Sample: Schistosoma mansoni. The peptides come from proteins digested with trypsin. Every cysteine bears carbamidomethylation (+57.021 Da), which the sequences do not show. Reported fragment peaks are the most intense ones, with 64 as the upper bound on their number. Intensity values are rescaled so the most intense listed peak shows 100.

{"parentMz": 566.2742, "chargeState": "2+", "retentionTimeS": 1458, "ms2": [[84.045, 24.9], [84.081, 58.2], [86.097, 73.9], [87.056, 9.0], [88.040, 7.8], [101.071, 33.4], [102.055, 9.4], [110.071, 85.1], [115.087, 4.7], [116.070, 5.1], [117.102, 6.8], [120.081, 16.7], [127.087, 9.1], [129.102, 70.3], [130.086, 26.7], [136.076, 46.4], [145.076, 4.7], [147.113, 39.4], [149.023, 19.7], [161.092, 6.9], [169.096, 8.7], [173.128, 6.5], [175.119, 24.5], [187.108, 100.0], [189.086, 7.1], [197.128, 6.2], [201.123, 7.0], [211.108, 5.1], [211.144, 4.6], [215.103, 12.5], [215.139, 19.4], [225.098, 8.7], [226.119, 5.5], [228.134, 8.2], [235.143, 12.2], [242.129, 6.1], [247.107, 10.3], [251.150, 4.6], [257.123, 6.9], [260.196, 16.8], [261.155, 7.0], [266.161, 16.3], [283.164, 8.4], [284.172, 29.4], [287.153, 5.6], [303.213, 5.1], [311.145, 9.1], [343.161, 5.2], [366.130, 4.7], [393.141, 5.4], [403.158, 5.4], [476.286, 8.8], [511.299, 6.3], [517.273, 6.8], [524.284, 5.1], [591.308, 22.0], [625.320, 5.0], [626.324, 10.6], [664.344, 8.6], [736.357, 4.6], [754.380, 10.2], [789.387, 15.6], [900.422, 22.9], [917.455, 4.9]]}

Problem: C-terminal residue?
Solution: Lysine, symbol K.

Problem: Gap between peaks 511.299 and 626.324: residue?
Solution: The gap is 115.025, which matches aspartate (D), residue mass 115.027.

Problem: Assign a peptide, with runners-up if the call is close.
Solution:
1. DVQYDNIHK (0.99)

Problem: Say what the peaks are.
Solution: 187.11: a2, 110.07: imm(H), 86.10: imm(L/I), 129.10: y1-18, 84.08: imm(K-17), 136.08: imm(Y), 147.11: y1, 101.07: imm(Q), 284.17: y2, 130.09: y1-17, 84.05: imm(Q-17), 900.42: y7-17, 266.16: y2-18, 789.39: y6, 215.10: b2, 626.32: y5, 87.06: imm(N), 228.13: internal VQ, 88.04: a1, 511.30: y4, 393.14: internal YDN, 343.16: b3, 917.46: y7, 251.15: internal IH

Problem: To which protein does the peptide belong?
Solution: Thioredoxin_16 domain-containing protein (A0A3Q0KFR7), residues 123 to 131.

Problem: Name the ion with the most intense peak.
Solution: At m/z 187.108 the ion is a2, which denotes the first 2 residues (DV), charge 1+, minus CO.

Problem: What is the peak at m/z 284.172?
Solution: The ion y2 gives the peak at m/z 284.172; it corresponds to the last 2 residues (HK), charge 1+.

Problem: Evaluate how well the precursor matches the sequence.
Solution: Compared with the calculated m/z (566.2751), the error amounts to -1.6 ppm.